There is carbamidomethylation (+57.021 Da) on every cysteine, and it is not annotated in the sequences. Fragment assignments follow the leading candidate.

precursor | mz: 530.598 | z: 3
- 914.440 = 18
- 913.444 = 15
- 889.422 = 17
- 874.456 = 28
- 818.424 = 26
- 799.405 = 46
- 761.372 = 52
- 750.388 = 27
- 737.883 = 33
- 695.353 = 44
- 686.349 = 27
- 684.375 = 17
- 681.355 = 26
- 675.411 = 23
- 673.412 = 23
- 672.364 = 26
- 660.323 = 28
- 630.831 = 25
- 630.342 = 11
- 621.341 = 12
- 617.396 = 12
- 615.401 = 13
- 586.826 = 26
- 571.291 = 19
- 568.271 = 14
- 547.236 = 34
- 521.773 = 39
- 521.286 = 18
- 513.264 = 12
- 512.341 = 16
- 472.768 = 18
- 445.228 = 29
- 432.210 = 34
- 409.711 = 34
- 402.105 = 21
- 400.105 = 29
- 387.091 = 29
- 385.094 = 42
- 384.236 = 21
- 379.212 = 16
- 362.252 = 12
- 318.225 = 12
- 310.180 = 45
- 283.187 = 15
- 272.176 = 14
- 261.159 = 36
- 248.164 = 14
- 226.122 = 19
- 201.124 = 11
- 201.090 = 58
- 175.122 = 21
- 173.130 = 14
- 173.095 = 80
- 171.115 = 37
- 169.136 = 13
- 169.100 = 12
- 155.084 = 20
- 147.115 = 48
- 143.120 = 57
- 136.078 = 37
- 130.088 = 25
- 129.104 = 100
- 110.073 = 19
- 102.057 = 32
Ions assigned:
* 175.122 = y1
* 272.176 = y2
* 432.210 = y3
* 547.236 = y4
* 660.323 = y5
* 761.372 = y6
* 874.456 = y7
* 630.831 = y11^2
* 695.353 = y12^2
* 201.090 = b2
* 686.349 = y12-18^2
* 913.444 = b9-17
* 173.095 = a2
* 102.057 = Imm-E
ID: AEESGNKLTLDCPR
Est. probability: 0.99
Modified residues: only the fixed ones | Chemical formula: C64H108N20O25S | Explained intensity: 28% | Bond coverage: 9 of 13 | Source protein: histidine kinase (RAK27_01160, A0AAW9JX31) | Residues: 336-349 | Order taken from the database: A1-E2, S4-K7

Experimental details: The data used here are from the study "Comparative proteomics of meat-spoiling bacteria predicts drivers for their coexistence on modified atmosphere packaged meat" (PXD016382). Enzymatic digestion was performed using trypsin. Tandem mass spectra were obtained on Q Exactive HF-X by means of HCD fragmentation.